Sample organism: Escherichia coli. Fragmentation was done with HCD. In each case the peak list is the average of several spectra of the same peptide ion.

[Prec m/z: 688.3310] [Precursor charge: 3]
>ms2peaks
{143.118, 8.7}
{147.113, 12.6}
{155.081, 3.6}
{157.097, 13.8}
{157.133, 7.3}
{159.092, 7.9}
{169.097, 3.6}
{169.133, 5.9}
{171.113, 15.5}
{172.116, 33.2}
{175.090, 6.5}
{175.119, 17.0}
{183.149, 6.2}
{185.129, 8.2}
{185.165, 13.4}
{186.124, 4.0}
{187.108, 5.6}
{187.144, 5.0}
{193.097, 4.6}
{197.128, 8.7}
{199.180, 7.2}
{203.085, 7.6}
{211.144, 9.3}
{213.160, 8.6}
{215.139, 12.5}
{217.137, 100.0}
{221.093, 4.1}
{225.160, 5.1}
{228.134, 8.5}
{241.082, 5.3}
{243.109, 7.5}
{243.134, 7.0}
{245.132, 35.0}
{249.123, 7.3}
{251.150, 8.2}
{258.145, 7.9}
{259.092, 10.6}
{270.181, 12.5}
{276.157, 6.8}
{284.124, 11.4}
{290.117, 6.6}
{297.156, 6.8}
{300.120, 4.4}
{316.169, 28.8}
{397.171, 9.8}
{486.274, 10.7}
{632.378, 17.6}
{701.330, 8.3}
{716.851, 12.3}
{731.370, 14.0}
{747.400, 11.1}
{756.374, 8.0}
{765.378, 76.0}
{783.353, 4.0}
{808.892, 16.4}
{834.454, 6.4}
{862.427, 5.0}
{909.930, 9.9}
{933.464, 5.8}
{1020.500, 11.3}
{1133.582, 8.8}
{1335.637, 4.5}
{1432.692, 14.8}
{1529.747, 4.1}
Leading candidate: MIAMSPPSDLSADSIRDEK [99%]
Elemental formula: C85H143N23O32S2
Theoretical neutral mass: 2061.9711 Da
Explained intensity: 55%
Backbone bonds with an ion: 13 of 18
Protein: Glucose-6-phosphate 1-dehydrogenase (zwf, P0AC53)
Location: 246-264
Species: Escherichia coli
Order not shown by the fragments: M1-I2, S8-D9, S14-D17
Annotated peaks:
147.11: y1
157.13: internal-IA-CO
175.09: internal-AM-CO
185.13: internal-IA
203.09: internal-AM
217.14: a2
245.13: b2
258.15: y2-H2O
276.16: y2
290.12: internal-AMS
300.12: internal-PSD
316.17: b3
397.17: internal-PPSD
716.85: y13++
747.40: y6
756.37: y14-H2O++
765.38: y14++
808.89: y15++
862.43: y7
909.93: y17++
933.46: y8
1020.50: y9
1133.58: y10
1335.64: y12
1432.69: y13
1529.75: y14